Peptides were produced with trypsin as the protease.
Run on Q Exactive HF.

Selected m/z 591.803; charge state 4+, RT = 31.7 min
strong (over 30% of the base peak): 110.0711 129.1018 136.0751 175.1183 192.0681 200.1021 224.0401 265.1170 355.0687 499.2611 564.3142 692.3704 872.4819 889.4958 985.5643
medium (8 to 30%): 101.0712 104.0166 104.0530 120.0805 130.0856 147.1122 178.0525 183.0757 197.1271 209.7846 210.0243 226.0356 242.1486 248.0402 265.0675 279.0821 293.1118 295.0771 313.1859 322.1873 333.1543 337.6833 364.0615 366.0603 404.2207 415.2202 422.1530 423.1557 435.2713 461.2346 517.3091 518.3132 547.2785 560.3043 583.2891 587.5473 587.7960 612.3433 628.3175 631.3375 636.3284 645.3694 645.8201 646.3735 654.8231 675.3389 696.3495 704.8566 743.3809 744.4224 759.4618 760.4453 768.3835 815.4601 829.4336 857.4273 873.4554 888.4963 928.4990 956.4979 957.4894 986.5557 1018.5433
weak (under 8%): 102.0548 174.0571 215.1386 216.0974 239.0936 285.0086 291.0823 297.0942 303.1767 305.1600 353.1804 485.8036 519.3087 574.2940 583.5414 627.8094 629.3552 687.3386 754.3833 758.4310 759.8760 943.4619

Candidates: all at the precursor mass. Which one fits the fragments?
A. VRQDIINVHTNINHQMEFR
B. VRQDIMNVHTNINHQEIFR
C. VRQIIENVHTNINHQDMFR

B, i.e. VRQDIMNVHTNINHQEIFR. Ion types: b and y; matched: 5 for A, 19 for B and 3 for C.

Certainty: 99%
Peak identities: 110.07 = immonium H | 564.31 = y4 | 692.37 = y5 | 175.12 = y1 | 499.26 = b4 | 857.43 = b7 | 120.08 = b2-NH3²⁺ | 612.34 = b5 | 956.50 = b8 | 743.38 = b6 | 928.50 = a8 | 587.80 = prec-NH3⁴⁺ 13C | 636.33 = y10²⁺ | 704.86 = y11²⁺ | 104.05 = immonium M | 435.27 = y3 | 768.38 = b13²⁺ | 415.22 = y6²⁺ | 829.43 = y6 | 322.19 = y2 | 101.07 = immonium Q | 675.34 = y5-NH3 | 645.82 = b11-H2O²⁺ | 696.35 = y11-NH3²⁺ | 547.28 = b9²⁺ | 654.82 = b11²⁺ | 587.55 = prec-NH3⁴⁺ | 337.68 = y5-H2O²⁺ | 759.88 = b13-NH3²⁺ | 943.46 = y7 | 627.81 = y10-NH3²⁺ | 102.05 = immonium E | 754.38 = y12²⁺ | 305.16 = y2-NH3
Apparently also in the isolation window: YEELQITAGR (2+, m/z 590.30): 293.11 = b2 | 303.18 = y3 | 404.22 = y4 | 422.15 = b3 | 517.31 = y5 | 645.37 = y6